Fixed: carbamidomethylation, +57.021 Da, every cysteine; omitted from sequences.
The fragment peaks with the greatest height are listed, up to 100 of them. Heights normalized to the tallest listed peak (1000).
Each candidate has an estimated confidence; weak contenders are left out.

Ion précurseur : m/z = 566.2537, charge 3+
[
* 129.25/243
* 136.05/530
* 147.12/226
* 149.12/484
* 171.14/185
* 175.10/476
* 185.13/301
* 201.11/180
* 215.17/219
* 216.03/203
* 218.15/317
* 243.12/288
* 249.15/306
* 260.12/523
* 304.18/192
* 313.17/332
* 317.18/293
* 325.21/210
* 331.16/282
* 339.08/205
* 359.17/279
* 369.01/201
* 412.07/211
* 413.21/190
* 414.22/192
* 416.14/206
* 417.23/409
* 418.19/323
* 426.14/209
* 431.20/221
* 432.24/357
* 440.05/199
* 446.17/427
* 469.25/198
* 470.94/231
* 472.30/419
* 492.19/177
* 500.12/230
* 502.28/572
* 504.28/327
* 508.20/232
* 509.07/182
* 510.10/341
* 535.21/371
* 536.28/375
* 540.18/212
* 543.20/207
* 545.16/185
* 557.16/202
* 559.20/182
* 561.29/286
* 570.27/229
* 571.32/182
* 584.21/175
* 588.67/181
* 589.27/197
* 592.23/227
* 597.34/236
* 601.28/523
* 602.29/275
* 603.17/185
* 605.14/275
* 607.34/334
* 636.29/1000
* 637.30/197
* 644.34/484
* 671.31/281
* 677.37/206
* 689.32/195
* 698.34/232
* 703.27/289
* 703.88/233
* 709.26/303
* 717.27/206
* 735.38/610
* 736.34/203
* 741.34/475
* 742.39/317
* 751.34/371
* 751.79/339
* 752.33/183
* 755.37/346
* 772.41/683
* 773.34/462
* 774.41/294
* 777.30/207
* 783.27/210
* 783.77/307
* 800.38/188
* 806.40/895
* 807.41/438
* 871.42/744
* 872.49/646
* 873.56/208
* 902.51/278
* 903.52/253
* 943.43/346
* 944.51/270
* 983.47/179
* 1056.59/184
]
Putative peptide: MCM[Oxidation]DSLHAVTGPYAK
Confidence: 0.90
Runners-up: M[Oxidation]CMDSLHAVTGPYAK - 0.10
Modified residues: oxidation on M3; Bonds covered: 10 of 14; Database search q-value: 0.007; From protein: phosphoglucomutase (alpha-D-glucose-1,6-bisphosphate-dependent) (Tery_1084, Q116X2); Order not shown by the fragments: M3-S5, G11-Y13
Explained peaks (first sequence): [(136.05, "imm Y"), (147.12, "y_1"), (201.11, "y_2-NH3"), (218.15, "y_2"), (446.17, "b_7++"), (472.30, "y_9++"), (535.21, "y_5"), (636.29, "y_6"), (637.30, "y_6 M+1"), (703.27, "y_13++"), (735.38, "y_7"), (736.34, "y_7 M+1"), (783.77, "y_14++"), (806.40, "y_8"), (807.41, "y_8 M+1"), (943.43, "y_9"), (1056.59, "y_10")]

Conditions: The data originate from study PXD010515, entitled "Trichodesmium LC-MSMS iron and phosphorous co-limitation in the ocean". In terms of species, the sample is from Trichodesmium erythraeum IMS101. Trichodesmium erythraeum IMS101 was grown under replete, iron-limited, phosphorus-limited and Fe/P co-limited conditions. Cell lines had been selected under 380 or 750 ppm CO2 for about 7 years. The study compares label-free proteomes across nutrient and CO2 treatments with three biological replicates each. Sample conditions: strain: IMS101. Protease used: trypsin. MS/MS acquired on Orbitrap Fusion. The fragment scans are low resolution (about ±0.5 m/z).